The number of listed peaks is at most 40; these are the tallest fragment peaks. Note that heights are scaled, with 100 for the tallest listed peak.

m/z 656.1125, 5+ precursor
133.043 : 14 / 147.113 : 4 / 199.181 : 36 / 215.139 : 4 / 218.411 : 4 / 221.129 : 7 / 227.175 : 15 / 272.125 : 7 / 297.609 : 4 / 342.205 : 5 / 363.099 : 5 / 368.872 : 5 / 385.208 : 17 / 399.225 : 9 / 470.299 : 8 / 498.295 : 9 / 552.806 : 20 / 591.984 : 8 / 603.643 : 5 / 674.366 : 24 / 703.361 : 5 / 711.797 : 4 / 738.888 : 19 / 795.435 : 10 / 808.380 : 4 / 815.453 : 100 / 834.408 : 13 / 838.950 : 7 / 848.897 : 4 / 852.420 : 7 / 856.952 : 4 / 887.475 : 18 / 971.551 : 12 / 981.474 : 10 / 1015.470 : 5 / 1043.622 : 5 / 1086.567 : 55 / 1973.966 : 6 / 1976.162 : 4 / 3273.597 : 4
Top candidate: VKVDSSSMFC[Carbamidomethyl]SDC[Carbamidomethyl]PSLEGSVPHLRPASGNR
Est. probability: 90%
Other contenders: none
Modified residues: carbamidomethylation on C10 and carbamidomethylation on C13
Explained intensity: 31%
Residues whose order the peaks leave open: V1-S7, C10-C13, G18-V20, P21-R30
Peaks accounted for:
674.37: y13++
552.81: y10++
738.89: y14++
887.48: y17++
133.04: immonium C(cam)
834.41: b8
981.47: b9
795.44: y15++
591.98: y17+++
838.95: y16++
363.10: int C[Carbamidomethyl]SD
368.87: y10+++
703.36: b7
Probably mixed in: IIDGVPVEITEK, charge 2, m/z 656.87; its peaks: y1 147.11, b2 227.18, b3 342.21, b4 399.23, b5 498.30, y7 815.45, y10 1086.57

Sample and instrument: Species: Mus musculus. Proteins were subjected to digestion with trypsin. The mass spectrometer used was Q Exactive, with HCD as the fragmentation method.